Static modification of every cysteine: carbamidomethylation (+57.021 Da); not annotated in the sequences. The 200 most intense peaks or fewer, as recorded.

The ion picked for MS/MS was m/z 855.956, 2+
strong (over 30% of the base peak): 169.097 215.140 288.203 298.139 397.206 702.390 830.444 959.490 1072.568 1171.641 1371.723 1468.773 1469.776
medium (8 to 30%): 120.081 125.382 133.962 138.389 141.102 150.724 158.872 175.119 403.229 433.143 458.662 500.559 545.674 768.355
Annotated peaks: 288.20 = y2, 959.49 = y7, 298.14 = internal PAE, 1072.57 = y8, 397.21 = internal PAEV, 830.44 = y6, 215.14 = a2, 1171.64 = y9, 1468.77 = y12, 1469.78 = y12 isotope, 1371.72 = y11, 169.10 = internal PA, 702.39 = y5, 141.10 = internal PA-CO, 403.23 = y3, 175.12 = y1
Matches:
  EIPAEVLEQWLDLR	99%
Molecular formula: C78H123N19O24
Calculated mass: 1709.8988 Da
Protein match: Eukaryotic translation initiation factor 3 subunit K (ASPBRDRAFT_196149, A0A1L9UJZ5)
Order not fixed by the main ion series: E1-I2, A4-E5, W10-L11

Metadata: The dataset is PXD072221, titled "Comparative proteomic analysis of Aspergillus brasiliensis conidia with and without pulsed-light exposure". Source organism: Aspergillus brasiliensis CBS 101740. Enzyme: trypsin. Spectrometer: Q Exactive HF.